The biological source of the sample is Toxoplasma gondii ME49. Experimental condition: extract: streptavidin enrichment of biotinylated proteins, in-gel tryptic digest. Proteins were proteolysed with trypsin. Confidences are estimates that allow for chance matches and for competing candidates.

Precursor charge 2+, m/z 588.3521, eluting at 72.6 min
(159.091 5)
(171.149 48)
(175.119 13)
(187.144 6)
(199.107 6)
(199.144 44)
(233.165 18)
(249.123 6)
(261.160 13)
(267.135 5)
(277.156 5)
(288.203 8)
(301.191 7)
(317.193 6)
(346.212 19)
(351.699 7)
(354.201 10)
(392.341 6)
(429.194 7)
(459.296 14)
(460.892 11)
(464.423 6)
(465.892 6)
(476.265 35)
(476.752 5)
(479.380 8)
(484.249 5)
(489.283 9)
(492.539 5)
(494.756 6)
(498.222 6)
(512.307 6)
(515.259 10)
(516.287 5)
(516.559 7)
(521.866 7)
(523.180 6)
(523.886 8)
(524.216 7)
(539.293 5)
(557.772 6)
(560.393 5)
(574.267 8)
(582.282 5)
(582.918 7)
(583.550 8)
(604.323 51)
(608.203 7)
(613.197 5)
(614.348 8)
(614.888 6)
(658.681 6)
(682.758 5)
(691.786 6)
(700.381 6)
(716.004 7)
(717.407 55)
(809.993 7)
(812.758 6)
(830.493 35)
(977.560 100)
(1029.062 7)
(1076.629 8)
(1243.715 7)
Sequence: VVFLIQGMLR, secure
Mods: none | Calculated monoisotopic mass: 1174.6896 Da | Error: +0.0 ppm | Organism: Toxoplasma gondii | Neutral mass: 1174.690 Da
Fragment matches:
m/z 977.56: y8
m/z 717.41: y6
m/z 604.32: y5
m/z 171.15: a2
m/z 199.14: b2
m/z 476.27: y4
m/z 830.49: y7
m/z 346.21: b3
m/z 233.17: FL-CO internal
m/z 459.30: b4
m/z 261.16: FL internal
m/z 175.12: y1
m/z 489.28: y8²⁺
m/z 1076.63: y9
m/z 288.20: y2
m/z 700.38: y6-NH3